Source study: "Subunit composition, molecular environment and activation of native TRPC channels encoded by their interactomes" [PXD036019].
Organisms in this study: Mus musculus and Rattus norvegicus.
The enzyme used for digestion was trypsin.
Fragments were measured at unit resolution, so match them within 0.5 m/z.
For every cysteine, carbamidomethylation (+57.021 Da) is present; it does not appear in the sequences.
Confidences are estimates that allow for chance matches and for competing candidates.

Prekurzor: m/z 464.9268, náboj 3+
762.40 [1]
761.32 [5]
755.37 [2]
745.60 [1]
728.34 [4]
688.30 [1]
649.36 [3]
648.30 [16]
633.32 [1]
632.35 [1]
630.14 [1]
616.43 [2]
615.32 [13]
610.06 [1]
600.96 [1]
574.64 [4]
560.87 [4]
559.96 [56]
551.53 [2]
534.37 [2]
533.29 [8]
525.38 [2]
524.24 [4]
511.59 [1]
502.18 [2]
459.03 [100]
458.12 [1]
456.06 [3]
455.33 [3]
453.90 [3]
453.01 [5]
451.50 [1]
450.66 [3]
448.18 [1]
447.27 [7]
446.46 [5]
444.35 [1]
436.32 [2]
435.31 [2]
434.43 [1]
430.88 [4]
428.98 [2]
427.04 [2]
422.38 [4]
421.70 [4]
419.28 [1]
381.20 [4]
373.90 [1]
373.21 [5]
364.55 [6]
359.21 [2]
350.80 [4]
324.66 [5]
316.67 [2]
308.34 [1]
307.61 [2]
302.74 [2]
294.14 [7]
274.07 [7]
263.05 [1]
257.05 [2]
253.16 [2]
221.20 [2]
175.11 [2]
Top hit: SVYPVAGAPTFKR (prob. 0.65)
Precursor neutral mass: 1391.759 Da
Peak annotations: 175.11 (y1); 648.30 (y5); 447.27 (b4); 533.29 (y4-18); 459.03 (parent-18^3); 448.18 (b4 M+1); 534.37 (y4-18 M+1); 649.36 (y5 M+1)